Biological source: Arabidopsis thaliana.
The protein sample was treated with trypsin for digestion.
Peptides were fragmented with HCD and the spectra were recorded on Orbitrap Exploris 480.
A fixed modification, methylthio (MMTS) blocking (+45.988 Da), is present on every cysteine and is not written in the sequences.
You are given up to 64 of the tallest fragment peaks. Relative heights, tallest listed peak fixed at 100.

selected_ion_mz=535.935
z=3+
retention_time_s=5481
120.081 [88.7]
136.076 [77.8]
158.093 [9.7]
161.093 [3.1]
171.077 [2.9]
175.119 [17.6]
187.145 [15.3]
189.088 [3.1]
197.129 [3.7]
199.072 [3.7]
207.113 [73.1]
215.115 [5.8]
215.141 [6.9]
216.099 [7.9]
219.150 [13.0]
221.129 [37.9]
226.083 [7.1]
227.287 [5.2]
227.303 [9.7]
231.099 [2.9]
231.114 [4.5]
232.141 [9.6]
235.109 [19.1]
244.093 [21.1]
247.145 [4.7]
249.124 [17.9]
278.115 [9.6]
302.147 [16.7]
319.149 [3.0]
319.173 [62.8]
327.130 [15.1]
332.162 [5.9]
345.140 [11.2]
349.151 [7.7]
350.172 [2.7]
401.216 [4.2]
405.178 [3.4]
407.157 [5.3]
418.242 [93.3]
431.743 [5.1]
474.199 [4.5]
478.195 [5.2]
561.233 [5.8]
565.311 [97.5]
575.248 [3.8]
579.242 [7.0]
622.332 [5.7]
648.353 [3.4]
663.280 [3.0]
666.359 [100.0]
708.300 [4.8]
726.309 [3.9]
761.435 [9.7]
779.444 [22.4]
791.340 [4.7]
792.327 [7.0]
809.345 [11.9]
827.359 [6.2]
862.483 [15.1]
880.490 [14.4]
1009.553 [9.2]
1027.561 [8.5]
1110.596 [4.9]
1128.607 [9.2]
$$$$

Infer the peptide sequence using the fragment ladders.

With m/z 535.935 and charge 3+, the precursor has a neutral mass of 1604.783 Da.

y ladder, read from the C-terminal end, beginning with water plus a proton (19.018):
y1 175.119: +156.101 = R
y2 232.141: +57.022 = G
y3 319.173: +87.032 = S
y4 418.242: +99.069 = V
y5 565.311: +147.069 = F
y6 666.359: +101.048 = T
y7 779.444: +113.085 = L/I
y8 880.490: +101.046 = T
y9 1027.561: +147.071 = F
y10 1128.607: +101.046 = T
Beyond the last y ion, up to the whole peptide (MH+): 477.18 = residues not identified by this step

Beginning at a proton (1.007), read the b ions from the N-terminus:
b2 235.109: +234.102 = maybe A + Y, or F + S, or H + P; order not shown
b3 349.151: +114.042 = N
b4 478.195: +129.044 = E
b5 579.242: +101.047 = T
b6 726.309: +147.067 = F
b7 827.359: +101.050 = T

So far the sequence reads (234.102 Da)NETFTLTFVSGR, with masses in place of the unread parts. L = Leu or Ile.

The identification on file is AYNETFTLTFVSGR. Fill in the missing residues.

The gap of 234.102 is AY, calculated 234.100.
Total: 1604.783 Da calculated, 1604.783 Da from the precursor.

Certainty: very high
Identified fragments:
| m/z | ion |
|---|---|
| 175.119 | y1 |
| 232.141 | y2 |
| 319.173 | y3 |
| 418.242 | y4 |
| 565.311 | y5 |
| 666.359 | y6 |
| 779.444 | y7 |
| 880.490 | y8 |
| 1027.561 | y9 |
| 1128.607 | y10 |
| 235.109 | b2 |
| 349.151 | b3 |
| 478.195 | b4 |
| 579.242 | b5 |
| 726.309 | b6 |
| 827.359 | b7 |
| 158.093 | y1-NH3 |
| 215.115 | y2-NH3 |
| 302.147 | y3-NH3 |
| 401.216 | y4-NH3 |
| 648.353 | y6-H2O |
| 761.435 | y7-H2O |
| 862.483 | y8-H2O |
| 431.743 | y8-H2O²⁺ |
| 1009.553 | y9-H2O |
| 1110.596 | y10-H2O |
| 561.233 | b5-H2O |
| 708.300 | b6-H2O |
| 809.345 | b7-H2O |
| 207.113 | a2 |
| 187.145 | int. TL-CO |
| 197.129 | int. TL-H2O |
| 215.141 | int. TL |
| 216.099 | int. NE-CO |
| 219.150 | int. FV-CO |
| 221.129 | int. TF-CO |
| 226.083 | int. NE-H2O |
| 231.099 | int. ET |
| 231.114 | int. TF-H2O |
| 244.093 | int. NE |
| 247.145 | int. FV |
| 249.124 | int. TF |
| 278.115 | int. YN |
| 327.130 | int. NET-H2O |
| 332.162 | int. TFT-H2O |
| 345.140 | int. NET |
| 350.172 | int. TFT |
| 407.157 | int. YNE |
| 120.081 | imm(F) |
| 136.076 | imm(Y) |